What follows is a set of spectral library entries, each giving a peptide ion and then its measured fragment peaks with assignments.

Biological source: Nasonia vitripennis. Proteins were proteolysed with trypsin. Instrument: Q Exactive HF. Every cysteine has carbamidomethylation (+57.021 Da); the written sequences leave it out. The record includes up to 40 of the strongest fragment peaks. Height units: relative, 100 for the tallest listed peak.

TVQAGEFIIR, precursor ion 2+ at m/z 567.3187
84.045 9 imm. E-H2O
84.081 4
86.097 32 imm. L/I
101.071 28 imm. Q
110.071 6
120.081 17 imm. F
128.107 3
129.102 13
130.086 6
136.075 25
143.117 5
147.113 10
159.091 6
172.108 4 internal QA-CO
173.128 100 a2
175.119 20 y1
185.165 4
187.071 9 internal GE
187.144 6
200.103 8 internal QA
201.123 35 b2
215.139 5
228.134 7 internal VQ
235.144 7
288.202 11 y2
329.181 11 b3
369.139 5
401.286 9 y3
458.256 34 y8-H2O^2+
548.354 15 y4
561.361 10
651.308 4
674.442 9
718.390 6
734.418 33 y6
805.456 44 y7
915.492 6
916.495 10 y8-NH3
917.486 6
933.514 52 y8
Estimated confidence: very high

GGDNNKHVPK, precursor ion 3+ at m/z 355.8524
74.061 10 y1^2+
84.081 75 imm. K-NH3
86.097 22
87.056 41 a2
91.058 54
110.072 15 imm. H
112.087 6
115.051 42 b2
116.071 7
129.102 77 y1-H2O
130.086 18 y1-NH3
145.061 6
147.113 34 y1
157.133 7
175.119 25
226.155 19 y2-H2O
237.135 13
244.166 76 y2
249.184 21
285.010 100
303.021 6
336.846 38 y9^3+
343.235 7 y3
346.205 17
346.699 35
347.196 17
369.224 14
373.081 12
387.198 8
410.228 15 y7-NH3^2+
418.740 16 y7^2+
458.243 13
459.238 7
467.746 16 y8-NH3^2+
476.252 22 y8^2+
496.279 6
505.265 7
595.333 7
708.347 14
765.362 6
Estimated confidence: very high

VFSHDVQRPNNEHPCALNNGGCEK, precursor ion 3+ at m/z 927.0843
219.149 18 a2
493.200 5 y4
550.228 8 y5
586.258 19 b5
610.260 36 y11^2+
664.268 16 y6
679.295 5
685.327 13 b6
712.337 15 b12^2+
717.335 5
766.865 20
772.358 5 b13-NH3^2+
778.314 13 y7
780.867 65 b13^2+
802.459 22
816.028 7 y21^3+
845.031 20 y22^3+
891.397 13 y8
894.066 12
897.413 6
909.412 6 b15^2+
915.402 5
921.076 7 precursor-H2O^3+
921.415 36 precursor-NH3^3+
962.435 14 y9
969.482 13 b8
1001.971 6
1047.963 6 y18^2+
1053.488 17
1097.490 18 y19^2+
1115.498 5 b19^2+
1154.997 14 y20^2+
1173.039 5
1202.474 5 y11-NH3
1219.517 100 y11
1223.523 7 y21^2+
1267.047 17 y22^2+
1317.047 6 b23^2+
1423.652 18 b12
1560.732 33 b13
Estimated confidence: very high

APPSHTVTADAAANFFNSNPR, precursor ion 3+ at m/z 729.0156
169.097 14 b2
175.119 16 y1
186.087 11 internal AN
201.123 9 internal TV
227.175 12
233.128 11
234.122 12
272.171 30 y2
386.213 10 y3
453.717 23
473.246 19 y4
489.237 61 b10^2+
513.781 12
515.749 9 b11-H2O^2+
524.755 52 b11^2+
560.276 18 b12^2+
575.289 11
587.288 61 y5
629.805 77
690.358 9 b7
717.329 9 y6-NH3
720.377 13
734.356 100 y6
791.401 11 b8
809.375 14
880.423 12
881.423 48 y7
906.427 11
977.460 26 b10
978.454 26
995.467 59 y8
1026.553 14
1041.477 12
1048.501 30 b11
1049.489 31
1066.506 27 y9
1119.541 23 b12
1137.533 11 y10
1161.552 10
1190.572 13 b13
Estimated confidence: very high